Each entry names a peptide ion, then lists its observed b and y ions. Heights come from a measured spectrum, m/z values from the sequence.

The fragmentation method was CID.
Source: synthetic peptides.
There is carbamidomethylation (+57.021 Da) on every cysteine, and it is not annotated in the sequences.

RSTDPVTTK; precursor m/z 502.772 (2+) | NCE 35
147.113, 2 = y1
230.611, 2 = b4²⁺
244.140, 1 = b2
248.160, 6 = y2
330.682, 2 = y6²⁺
349.208, 8 = y3
379.196, 2 = b7²⁺
381.206, 2 = y7²⁺
424.722, 25 = y8²⁺
429.719, 2 = b8²⁺
448.277, 3 = y4
460.215, 100 = b4
545.329, 79 = y5
557.268, 2 = b5
656.336, 8 = b6
660.356, 1 = y6
757.384, 6 = b7
858.432, 5 = b8

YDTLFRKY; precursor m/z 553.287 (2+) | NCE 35
182.081, 11 = y1
279.098, 17 = b2
307.176, 1 = y4²⁺
310.176, 5 = y2
363.719, 4 = y5²⁺
380.145, 13 = b3
398.703, 3 = b6²⁺
414.242, 100 = y6²⁺
462.751, 19 = b7²⁺
466.277, 10 = y3
471.756, 48 = y7²⁺
493.229, 3 = b4
613.346, 41 = y4
640.298, 2 = b5
726.430, 16 = y5
796.399, 9 = b6
827.477, 24 = y6
924.494, 15 = b7
942.504, 6 = y7

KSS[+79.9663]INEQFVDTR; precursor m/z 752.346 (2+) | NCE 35
216.134, 1 = b2
276.167, 100 = y2
370.155, 2 = b6²⁺
383.133, 1 = b3
391.194, 13 = y3
490.262, 8 = y4
496.217, 1 = b4
504.741, 1 = y8²⁺
610.260, 4 = b5
637.330, 17 = y5
665.290, 6 = b11²⁺
688.298, 33 = y11²⁺
739.302, 5 = b6
765.389, 9 = y6
867.361, 6 = b7
894.432, 12 = y7
1008.474, 19 = y8
1014.429, 3 = b8
1113.498, 20 = b9
1121.559, 15 = y9
1228.525, 70 = b10
1288.557, 7 = y10
1375.589, 4 = y11

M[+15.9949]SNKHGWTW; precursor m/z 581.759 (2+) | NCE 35
205.097, 17 = y1
235.075, 9 = b2
306.145, 61 = y2
349.118, 5 = b3
429.190, 17 = b7²⁺
464.725, 8 = y7²⁺
477.213, 8 = b4
479.714, 100 = b8²⁺
492.224, 9 = y3
508.241, 18 = y8²⁺
549.246, 6 = y4
614.271, 5 = b5
671.293, 18 = b6
686.305, 20 = y5
814.399, 8 = y6
857.372, 71 = b7
928.442, 8 = y7
958.420, 15 = b8
1015.474, 3 = y8

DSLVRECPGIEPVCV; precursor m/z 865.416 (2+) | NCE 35
278.117, 13 = y2
316.150, 2 = b3
377.185, 7 = y3
415.219, 2 = b4
474.238, 51 = y4
571.320, 6 = b5
603.281, 49 = y5
628.801, 2 = b11²⁺
658.310, 1 = y11²⁺
677.327, 2 = b12²⁺
700.362, 10 = b6
707.844, 5 = y12²⁺
716.365, 1 = y6
726.861, 6 = b13²⁺
764.387, 3 = y13²⁺
773.386, 3 = y7
806.877, 34 = b14²⁺
807.903, 24 = y14²⁺
860.393, 1 = b7
870.439, 2 = y8
957.446, 2 = b8
1014.467, 1 = b9
1030.470, 6 = y9
1127.551, 90 = b10
1159.512, 4 = y10
1256.594, 100 = b11
1315.613, 8 = y11
1452.715, 20 = b13

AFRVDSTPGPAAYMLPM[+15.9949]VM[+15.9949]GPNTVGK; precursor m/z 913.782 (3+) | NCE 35
375.214, 1 = b3
404.250, 1 = y4
518.293, 2 = y5
533.257, 2 = y10²⁺
550.280, 7 = b11²⁺
581.783, 39 = y11²⁺
585.799, 4 = b12²⁺
589.309, 4 = b5
615.346, 4 = y6
638.325, 16 = y12²⁺
667.330, 20 = b13²⁺
672.367, 20 = y7
676.341, 2 = b6
703.846, 5 = y13²⁺
732.851, 28 = b14²⁺
777.389, 16 = b7
785.377, 10 = y14²⁺
789.393, 57 = b15²⁺
819.403, 12 = y8
820.896, 8 = y15²⁺
837.919, 8 = b16²⁺
856.414, 4 = y16²⁺
874.442, 2 = b8
904.941, 13 = y17²⁺
918.471, 1 = y9
931.463, 2 = b9
933.452, 1 = y18²⁺
960.971, 7 = b18²⁺
981.978, 11 = y19²⁺
1028.516, 4 = b10
1032.502, 5 = y20²⁺
1034.489, 24 = b19²⁺
1062.999, 8 = b20²⁺
1065.507, 5 = y10
1076.018, 4 = y21²⁺
1099.553, 4 = b11
1111.526, 3 = b21²⁺
1162.559, 100 = y11
1168.547, 4 = b22²⁺
1170.590, 8 = b12
1183.065, 1 = y23²⁺
1219.071, 3 = b23²⁺
1261.116, 2 = y24²⁺
1268.605, 49 = b24²⁺
1275.644, 14 = y12
1297.116, 4 = b25²⁺
1333.654, 4 = b13
1334.650, 2 = y25²⁺
1406.684, 3 = y13
1464.694, 9 = b14
1569.747, 1 = y14
1577.778, 15 = b15

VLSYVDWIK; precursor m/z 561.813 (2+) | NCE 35
213.160, 15 = b2
300.192, 4 = b3
446.276, 7 = y3
455.737, 3 = y7²⁺
463.255, 2 = b4
512.279, 3 = y8²⁺
660.372, 11 = y5
677.350, 3 = b6
823.435, 10 = y6
863.430, 3 = b7
910.467, 100 = y7
976.514, 2 = b8
1023.551, 3 = y8